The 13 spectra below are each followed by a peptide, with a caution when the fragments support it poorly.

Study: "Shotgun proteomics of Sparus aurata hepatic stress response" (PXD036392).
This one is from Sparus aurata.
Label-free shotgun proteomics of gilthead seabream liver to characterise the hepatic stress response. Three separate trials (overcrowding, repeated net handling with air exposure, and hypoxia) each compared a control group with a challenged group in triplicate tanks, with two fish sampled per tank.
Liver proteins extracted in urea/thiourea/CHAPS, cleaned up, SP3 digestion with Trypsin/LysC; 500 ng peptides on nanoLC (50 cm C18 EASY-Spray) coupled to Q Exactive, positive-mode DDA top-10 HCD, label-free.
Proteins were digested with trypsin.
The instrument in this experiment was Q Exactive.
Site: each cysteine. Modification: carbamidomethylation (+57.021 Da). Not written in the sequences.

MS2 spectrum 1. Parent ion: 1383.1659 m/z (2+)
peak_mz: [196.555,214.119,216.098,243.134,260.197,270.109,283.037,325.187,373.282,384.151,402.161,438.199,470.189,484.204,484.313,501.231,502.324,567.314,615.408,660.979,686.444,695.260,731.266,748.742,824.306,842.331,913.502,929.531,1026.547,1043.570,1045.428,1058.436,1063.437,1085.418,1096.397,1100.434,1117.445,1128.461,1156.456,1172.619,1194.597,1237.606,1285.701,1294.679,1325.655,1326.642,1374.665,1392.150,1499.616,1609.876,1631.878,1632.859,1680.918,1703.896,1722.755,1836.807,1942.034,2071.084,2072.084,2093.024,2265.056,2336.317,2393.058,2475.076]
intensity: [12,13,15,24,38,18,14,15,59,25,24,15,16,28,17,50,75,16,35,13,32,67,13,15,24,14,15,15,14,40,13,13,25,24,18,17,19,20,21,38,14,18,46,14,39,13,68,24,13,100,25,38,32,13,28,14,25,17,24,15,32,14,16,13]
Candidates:
1. DATNVGDEGGFAPNILENNEALELLK with a sodium ion in place of a proton (+21.982 Da) (unlocalised) (confidence 0.90)
Assigned peaks: 1609.876 = y14 | 502.324 = y4 | 1374.665 = prec-NH3(2+) | 695.260 = b7 | 373.282 = y3 | 501.231 = b5 | 1285.701 = y11 | 1043.570 = y9 | 1325.655 = y25(2+) | 260.197 = y2 | 1172.619 = y10 | 615.408 = y5 | 686.444 = y6 | 1680.918 = y15 | 484.204 = b5-NH3 | 1722.755 = b17 | 1942.034 = y18 | 384.151 = b4-H2O | 824.306 = b8 | 243.134 = LE internal | 1085.418 = b11 | 402.161 = b4 | 2072.084 = y19 iso1 | 1156.456 = b12 | 1128.461 = a12 | 270.109 = b3-H2O | 484.313 = y4-H2O | 2071.084 = y19 | 567.314 = PNILE internal | 2393.058 = b23 | 216.098 = TN internal | 325.187 = PNI internal | 929.531 = y8 | 1026.547 = y9-NH3 | 1836.807 = b18 | 214.119 = NV internal

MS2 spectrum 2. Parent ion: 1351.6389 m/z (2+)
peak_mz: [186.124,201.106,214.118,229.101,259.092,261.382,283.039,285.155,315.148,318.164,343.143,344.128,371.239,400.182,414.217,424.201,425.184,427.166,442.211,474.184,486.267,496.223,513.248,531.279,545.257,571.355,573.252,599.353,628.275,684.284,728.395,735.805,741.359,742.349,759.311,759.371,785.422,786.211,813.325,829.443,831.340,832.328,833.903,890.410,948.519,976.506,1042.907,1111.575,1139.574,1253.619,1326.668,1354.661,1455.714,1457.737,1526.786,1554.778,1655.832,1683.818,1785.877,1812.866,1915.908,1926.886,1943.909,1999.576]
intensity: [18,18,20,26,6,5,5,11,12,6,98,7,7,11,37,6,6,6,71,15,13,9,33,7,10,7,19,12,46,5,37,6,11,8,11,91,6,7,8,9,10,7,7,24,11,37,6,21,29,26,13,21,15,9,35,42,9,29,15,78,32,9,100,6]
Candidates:
1. TLRDIETFYNTTVEEMPMNVADL (confidence 0.99)
Chemical formula: C117H184N28O41S2
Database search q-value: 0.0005
Assigned peaks: 1943.909 = b16 | 343.143 = PMN internal | 759.371 = y7 | 1812.866 = b15 | 442.211 = PMNV internal | 628.275 = PMNVAD internal | 1554.778 = b13 | 728.395 = b6 | 976.506 = b8 | 1526.786 = a13 | 513.248 = PMNVA internal | 1915.908 = a16 | 1139.574 = b9 | 1683.818 = b14 | 1253.619 = b10 | 229.101 = MP internal | 890.410 = y8 | 1111.575 = a9 | 1354.661 = b11 | 214.118 = NV internal | 186.124 = NV-CO internal | 201.106 = MP-CO internal | 1455.714 = b12 | 474.184 = MPMN internal | 486.267 = b4 | 1326.668 = a11 | 599.353 = b5 | 400.182 = NVAD internal | 285.155 = NVA internal | 741.359 = y7-H2O | 948.519 = a8 | 829.443 = b7 | 1926.886 = b16-NH3 | 1655.832 = a14 | 742.349 = y7-NH3 | 531.279 = y5 | 571.355 = a5 | 833.903 = b14-NH3(2+) | 371.239 = b3 | 318.164 = y3 | 259.092 = EE internal | 425.184 = FYN internal

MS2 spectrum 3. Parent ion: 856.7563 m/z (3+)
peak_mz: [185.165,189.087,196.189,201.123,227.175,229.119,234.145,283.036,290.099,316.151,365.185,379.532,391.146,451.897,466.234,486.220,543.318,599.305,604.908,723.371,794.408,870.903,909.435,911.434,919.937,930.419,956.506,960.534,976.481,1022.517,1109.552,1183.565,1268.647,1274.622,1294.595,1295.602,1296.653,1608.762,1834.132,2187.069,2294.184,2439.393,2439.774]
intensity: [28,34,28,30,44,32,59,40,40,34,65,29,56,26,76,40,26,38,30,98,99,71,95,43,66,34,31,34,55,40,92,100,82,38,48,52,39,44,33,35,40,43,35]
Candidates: unknown

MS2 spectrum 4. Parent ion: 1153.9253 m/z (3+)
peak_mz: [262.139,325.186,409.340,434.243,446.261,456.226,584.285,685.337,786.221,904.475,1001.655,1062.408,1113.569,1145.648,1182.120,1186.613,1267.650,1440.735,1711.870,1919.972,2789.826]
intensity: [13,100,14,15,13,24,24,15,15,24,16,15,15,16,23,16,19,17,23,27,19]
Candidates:
1. PNLMQTLEGNPVFVHAGPFANIAHGNSSILADK (confidence 0.90)
Chemical formula: C154H239N43O46S
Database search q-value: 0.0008
Assigned peaks: 325.186 = b3 | 1919.972 = y19 | 584.285 = b5 | 456.226 = b4 | 904.475 = y9 | 1711.870 = y17 | 685.337 = b6 | 262.139 = y2 | 446.261 = y4

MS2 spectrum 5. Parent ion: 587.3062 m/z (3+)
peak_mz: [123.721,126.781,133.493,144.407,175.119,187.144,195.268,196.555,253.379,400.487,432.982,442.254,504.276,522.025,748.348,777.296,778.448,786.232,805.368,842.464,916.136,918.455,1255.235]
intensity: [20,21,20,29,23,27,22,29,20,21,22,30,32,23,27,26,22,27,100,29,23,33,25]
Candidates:
1. PLKPMQFLGDEETVR (confidence 0.90)
Chemical formula: C78H126N20O24S
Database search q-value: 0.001
Assigned peaks: 805.368 = y7 | 918.455 = y8 | 504.276 = y4 | 842.464 = b7 | 748.348 = y6 | 175.119 = y1

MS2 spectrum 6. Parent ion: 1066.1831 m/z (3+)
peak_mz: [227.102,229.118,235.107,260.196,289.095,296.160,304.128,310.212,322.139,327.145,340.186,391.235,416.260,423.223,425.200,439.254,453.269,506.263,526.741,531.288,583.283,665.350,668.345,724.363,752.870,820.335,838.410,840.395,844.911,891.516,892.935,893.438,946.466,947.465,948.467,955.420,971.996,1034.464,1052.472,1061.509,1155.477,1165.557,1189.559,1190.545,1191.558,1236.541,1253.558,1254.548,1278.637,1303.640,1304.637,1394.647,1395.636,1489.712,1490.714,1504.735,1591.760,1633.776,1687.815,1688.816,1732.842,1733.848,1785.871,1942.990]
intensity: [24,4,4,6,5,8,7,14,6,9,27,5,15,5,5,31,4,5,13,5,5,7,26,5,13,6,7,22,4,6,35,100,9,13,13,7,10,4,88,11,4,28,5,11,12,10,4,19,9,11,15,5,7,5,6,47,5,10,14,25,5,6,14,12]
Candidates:
1. YASICQM[Oxidation]N[Deamidated]GLVPIVEPEILPDGDHDLQR (confidence 0.90)
Chemical formula: C138H218N36O47S2
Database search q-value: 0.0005
Assigned peaks: 1052.472 = y9 | 1504.735 = y13 | 439.254 = PIVE internal | 1165.557 = y10 | 340.186 = PEI internal | 668.345 = y5 | 227.102 = EP internal | 840.395 = y7 | 1254.548 = b11 | 416.260 = y3 | 310.212 = LVP internal | 526.741 = y9(2+) | 752.870 = y13(2+) | 1942.990 = y17 | 1191.558 = b11-CH4SO iso1 | 1190.545 = b11-CH4SO | 1236.541 = b11-H2O | 971.996 = y17(2+) | 1633.776 = y14 | 1278.637 = y11 | 665.350 = PIVEPE internal | 304.128 = b3-H2O | 955.420 = y8 | 1733.848 = y15 iso1 | 322.139 = b3 | 583.283 = y10(2+) | 289.095 = CQ internal | 1732.842 = y15 | 531.288 = y4 | 1034.464 = y9-H2O | 453.269 = PEIL internal | 229.118 = VE internal | 235.107 = b2 | 1155.477 = b10

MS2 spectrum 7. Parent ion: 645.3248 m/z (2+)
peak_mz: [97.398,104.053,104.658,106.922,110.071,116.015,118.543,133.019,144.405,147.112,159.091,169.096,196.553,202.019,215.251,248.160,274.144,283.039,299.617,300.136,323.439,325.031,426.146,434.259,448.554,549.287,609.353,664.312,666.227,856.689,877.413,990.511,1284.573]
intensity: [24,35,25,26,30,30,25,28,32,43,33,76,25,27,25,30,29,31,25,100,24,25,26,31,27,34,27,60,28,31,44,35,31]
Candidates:
1. MPAINVN[Deamidated]DSVTK (confidence 0.98)
Chemical formula: C54H92N14O20S
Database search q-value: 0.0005
Assigned peaks: 300.136 = b3 | 664.312 = y6 | 147.112 = y1 | 104.053 = M immonium | 990.511 = y9 | 549.287 = y5 | 434.259 = y4 | 248.160 = y2

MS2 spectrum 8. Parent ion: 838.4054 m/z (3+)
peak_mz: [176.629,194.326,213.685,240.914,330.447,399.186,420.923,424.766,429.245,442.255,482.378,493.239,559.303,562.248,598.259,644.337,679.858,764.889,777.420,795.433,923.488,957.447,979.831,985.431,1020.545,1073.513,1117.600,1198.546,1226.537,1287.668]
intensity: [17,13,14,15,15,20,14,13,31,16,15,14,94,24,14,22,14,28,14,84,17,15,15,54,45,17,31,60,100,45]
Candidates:
1. GDRGETGPSGAP[Oxidation]GAP[Oxidation]GPPGAP[Oxidation]GPVGPAGK (confidence 0.35)
Assigned peaks: 1226.537 = b14 | 559.303 = y13(2+) | 795.433 = y9 | 1198.546 = a14 | 985.431 = b11 | 1287.668 = y15 | 1020.545 = y12 | 429.245 = y5 | 1117.600 = y13 | 764.889 = y18(2+) | 644.337 = y15(2+) | 923.488 = y11 | 493.239 = P[Oxidation]GPPGA internal | 679.858 = y16(2+) | 598.259 = b6-H2O

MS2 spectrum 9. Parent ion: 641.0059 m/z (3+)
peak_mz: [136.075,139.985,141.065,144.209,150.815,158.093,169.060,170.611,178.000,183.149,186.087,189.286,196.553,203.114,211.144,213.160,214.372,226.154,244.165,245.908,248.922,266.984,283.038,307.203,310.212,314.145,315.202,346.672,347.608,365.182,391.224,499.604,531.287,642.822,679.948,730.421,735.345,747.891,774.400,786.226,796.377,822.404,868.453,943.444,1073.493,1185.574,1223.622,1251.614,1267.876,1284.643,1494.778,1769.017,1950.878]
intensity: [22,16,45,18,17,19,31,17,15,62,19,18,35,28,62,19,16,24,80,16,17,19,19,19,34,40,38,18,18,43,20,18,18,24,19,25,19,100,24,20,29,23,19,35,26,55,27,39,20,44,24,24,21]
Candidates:
1. ANQLPLVIEFTEQTAPK with a sodium ion in place of a proton (+21.982 Da) (unlocalised) (confidence 0.90)
Assigned peaks: 747.891 = y13(2+) | 244.165 = y2 | 1185.574 = y10 | 1284.643 = y11 | 314.145 = b3 | 315.202 = y3 | 943.444 = y8 | 310.212 = PLV internal | 169.060 = b2-NH3 | 796.377 = y7 | 642.822 = y11(2+) | 226.154 = y2-H2O | 1494.778 = y13 | 158.093 = a2 | 186.087 = b2

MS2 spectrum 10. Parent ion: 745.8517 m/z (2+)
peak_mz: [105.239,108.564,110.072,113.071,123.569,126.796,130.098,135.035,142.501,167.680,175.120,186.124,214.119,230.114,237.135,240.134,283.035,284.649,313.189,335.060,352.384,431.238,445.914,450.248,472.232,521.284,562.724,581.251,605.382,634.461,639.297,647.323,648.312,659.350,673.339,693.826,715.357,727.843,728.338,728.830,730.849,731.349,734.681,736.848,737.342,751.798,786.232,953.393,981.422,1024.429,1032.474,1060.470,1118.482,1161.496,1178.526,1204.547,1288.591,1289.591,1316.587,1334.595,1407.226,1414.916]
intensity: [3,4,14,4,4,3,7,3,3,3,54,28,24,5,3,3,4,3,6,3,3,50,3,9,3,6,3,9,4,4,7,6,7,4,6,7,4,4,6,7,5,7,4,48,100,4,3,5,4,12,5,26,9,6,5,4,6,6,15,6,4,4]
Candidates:
1. NVVHASDSVEGAQR with a sodium ion in place of a proton (+21.982 Da); the site is not settled (confidence 0.90)
Assigned peaks: 737.342 = prec-NH3(2+) | 175.120 = y1 | 431.238 = y4 | 736.848 = prec-H2O(2+) | 186.124 = a2 | 1060.470 = b10 | 214.119 = b2 | 1316.587 = b13 | 110.072 = H immonium | 1024.429 = y10-NH3 | 450.248 = b4 | 581.251 = y11-NH3(2+) | 639.297 = y12(2+) | 313.189 = b3 | 1161.496 = y11-NH3 | 1289.591 = a13 iso1 | 521.284 = b5 | 1288.591 = a13 | 1032.474 = a10 | 1178.526 = y11 | 953.393 = y9-NH3 | 659.350 = y6 | 237.135 = VH internal

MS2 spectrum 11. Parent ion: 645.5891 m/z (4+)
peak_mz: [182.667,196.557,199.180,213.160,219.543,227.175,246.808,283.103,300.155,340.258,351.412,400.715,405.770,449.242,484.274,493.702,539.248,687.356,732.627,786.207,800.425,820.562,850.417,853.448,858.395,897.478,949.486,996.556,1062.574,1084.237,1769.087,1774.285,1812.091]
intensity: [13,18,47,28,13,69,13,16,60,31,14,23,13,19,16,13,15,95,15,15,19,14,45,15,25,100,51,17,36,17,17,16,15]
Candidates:
1. EGNANGTTLLEALDAIVPPSRPTDK (confidence 0.60)
Assigned peaks: 897.478 = y8 | 300.155 = ALD internal | 858.395 = b9 | 400.715 = y7(2+) | 800.425 = y7 | 449.242 = y8(2+) | 996.556 = y9 | 283.103 = b3-H2O

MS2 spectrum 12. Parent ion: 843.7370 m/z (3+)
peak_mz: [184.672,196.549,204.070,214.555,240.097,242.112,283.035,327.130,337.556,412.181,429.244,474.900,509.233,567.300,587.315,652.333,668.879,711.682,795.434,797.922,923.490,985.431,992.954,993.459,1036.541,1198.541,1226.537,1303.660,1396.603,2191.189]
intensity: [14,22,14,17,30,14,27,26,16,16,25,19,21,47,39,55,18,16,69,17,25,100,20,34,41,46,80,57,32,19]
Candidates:
1. GDRGETGPSGAP[Oxidation]GAP[Oxidation]GPP[Oxidation]GAP[Oxidation]GPVGPAGK (confidence 0.35)
Assigned peaks: 985.431 = b11 | 1226.537 = b14 | 795.434 = y9 | 1303.660 = y15 | 652.333 = y15(2+) | 567.300 = y13(2+) | 1198.541 = a14 | 1036.541 = y12 | 1396.603 = b16 | 923.490 = y11 | 429.244 = y5 | 509.233 = P[Oxidation]GAP[Oxidation]GP internal | 412.181 = P[Oxidation]GAP[Oxidation]G internal | 242.112 = GPS internal

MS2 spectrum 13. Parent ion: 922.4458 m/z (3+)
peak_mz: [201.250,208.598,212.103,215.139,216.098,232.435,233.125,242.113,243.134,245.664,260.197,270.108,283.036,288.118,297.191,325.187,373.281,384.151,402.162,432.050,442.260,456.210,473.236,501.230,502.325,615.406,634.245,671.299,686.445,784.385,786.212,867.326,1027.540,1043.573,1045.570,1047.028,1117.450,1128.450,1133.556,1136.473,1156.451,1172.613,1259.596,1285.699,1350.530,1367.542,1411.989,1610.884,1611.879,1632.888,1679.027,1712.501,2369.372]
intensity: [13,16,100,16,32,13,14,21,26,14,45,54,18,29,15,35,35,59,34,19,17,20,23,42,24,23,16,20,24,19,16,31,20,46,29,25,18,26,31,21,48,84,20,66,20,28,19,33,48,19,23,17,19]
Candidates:
1. DATNVGDEGGFAPNILENNEALELLK with a sodium ion in place of a proton (+21.982 Da) (unlocalised) (confidence 0.90)
Assigned peaks: 212.103 = PN internal | 1172.613 = y10 | 1285.699 = y11 | 384.151 = b4-H2O | 270.108 = b3-H2O | 1156.451 = b12 | 1043.573 = y9 | 260.197 = y2 | 501.230 = b5 | 373.281 = y3 | 325.187 = PNI internal | 402.162 = b4 | 216.098 = TN internal | 288.118 = b3 | 1367.542 = b14 | 243.134 = LE internal | 1128.450 = a12 | 1047.028 = y19(2+) | 502.325 = y4 | 686.445 = y6 | 473.236 = a5 | 615.406 = y5 | 1350.530 = b14-NH3 | 215.139 = LE-CO internal